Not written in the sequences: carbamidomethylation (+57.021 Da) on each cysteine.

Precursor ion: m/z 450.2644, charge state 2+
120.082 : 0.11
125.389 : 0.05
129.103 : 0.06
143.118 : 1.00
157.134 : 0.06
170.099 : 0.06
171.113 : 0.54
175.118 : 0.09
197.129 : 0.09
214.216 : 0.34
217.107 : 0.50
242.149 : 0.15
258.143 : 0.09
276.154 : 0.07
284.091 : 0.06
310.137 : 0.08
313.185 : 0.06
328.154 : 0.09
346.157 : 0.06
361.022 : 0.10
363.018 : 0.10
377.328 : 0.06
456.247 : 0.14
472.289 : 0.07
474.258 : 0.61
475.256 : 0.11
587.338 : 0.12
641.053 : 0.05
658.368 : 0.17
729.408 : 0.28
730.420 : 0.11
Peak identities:
m/z 276.154: y(2) +EK
m/z 474.258: y(4) +PT
m/z 587.338: y(5) +L
m/z 658.368: y(6) +A
m/z 729.408: y(7) +A
m/z 171.113: b(2) +GL
m/z 242.149: b(3) +A
m/z 313.185: b(4) +A
m/z 129.103: y(1)-H2O
m/z 258.143: y(2)-H2O
m/z 456.247: y(4)-H2O
m/z 143.118: a(2)
Call: GLAALPTEK
ID confidence: very strong, 99%
Not ruled out: none
PTMs: none
Elemental formula: C40H70N10O13
Calculated mass: 898.5124 Da
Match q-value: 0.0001
Protein: MCE-family protein MCE1F (mce1F, A0A655IHJ4)
Precursor neutral mass: 898.514 Da
Stretches of unproven order: G1-L2, P6-T7, E8-K9

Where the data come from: Taxonomy: Mycobacterium tuberculosis. Cells grown statically in Middlebrook 7H9 with OADC, bead-beating lysis, SDS/DTT, 1D SDS-PAGE, in-gel trypsin digestion (fractionated or total load), C18 cleanup; nano-LC C18 with Q Exactive HF, data-dependent top-25 HCD. Recorded for this sample: material: cells; medium: Middlebrook 7H9 with OADC; extract: whole-cell lysate, in-gel trypsin digest. Protein cleavage by trypsin.